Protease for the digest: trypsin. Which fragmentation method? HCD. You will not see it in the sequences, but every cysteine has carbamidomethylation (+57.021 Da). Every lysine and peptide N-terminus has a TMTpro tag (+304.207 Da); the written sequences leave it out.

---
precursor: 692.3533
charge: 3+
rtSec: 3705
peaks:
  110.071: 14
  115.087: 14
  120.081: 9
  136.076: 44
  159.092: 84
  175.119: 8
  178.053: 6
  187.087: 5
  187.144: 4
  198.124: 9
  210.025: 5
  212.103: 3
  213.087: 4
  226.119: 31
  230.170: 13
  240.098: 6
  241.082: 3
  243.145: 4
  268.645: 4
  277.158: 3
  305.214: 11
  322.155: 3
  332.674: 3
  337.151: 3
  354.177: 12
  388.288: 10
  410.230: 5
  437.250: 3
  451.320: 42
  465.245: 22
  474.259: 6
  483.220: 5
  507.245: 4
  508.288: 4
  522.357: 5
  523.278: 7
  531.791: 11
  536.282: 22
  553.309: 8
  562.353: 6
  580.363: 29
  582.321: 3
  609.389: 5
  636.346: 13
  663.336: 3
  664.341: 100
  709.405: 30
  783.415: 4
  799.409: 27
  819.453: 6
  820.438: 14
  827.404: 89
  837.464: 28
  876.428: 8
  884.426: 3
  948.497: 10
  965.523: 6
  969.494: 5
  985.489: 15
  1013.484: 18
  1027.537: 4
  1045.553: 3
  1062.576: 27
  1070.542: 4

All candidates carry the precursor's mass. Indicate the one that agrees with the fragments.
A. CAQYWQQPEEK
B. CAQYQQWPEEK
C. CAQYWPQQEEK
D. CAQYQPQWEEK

Answer: C
Series b and y, matched ions: 10 for A, 7 for B, 12 for C and 7 for D.

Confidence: 99%
Annotation: 136.076 is immonium Y, 159.092 is immonium W, 198.124 is PQ-CO internal, 226.119 is PQ internal, 305.214 is tag ion, 354.177 is PQQ internal, 410.230 is y4-H2O++, 437.250 is a1, 451.320 is y1, 465.245 is b1, 474.259 is y5-H2O++, 483.220 is PQQE internal, 508.288 is a2, 523.278 is y6-NH3++, 531.791 is y6++, 536.282 is b2, 562.353 is y2-H2O, 580.363 is y2, 636.346 is a3, 664.341 is b3, 709.405 is y3, 799.409 is a4, 819.453 is y4-H2O, 820.438 is y4-NH3, 827.404 is b4, 837.464 is y4, 948.497 is y5-NH3, 965.523 is y5, 985.489 is a5, 1013.484 is b5, 1045.553 is y6-NH3, 1062.576 is y6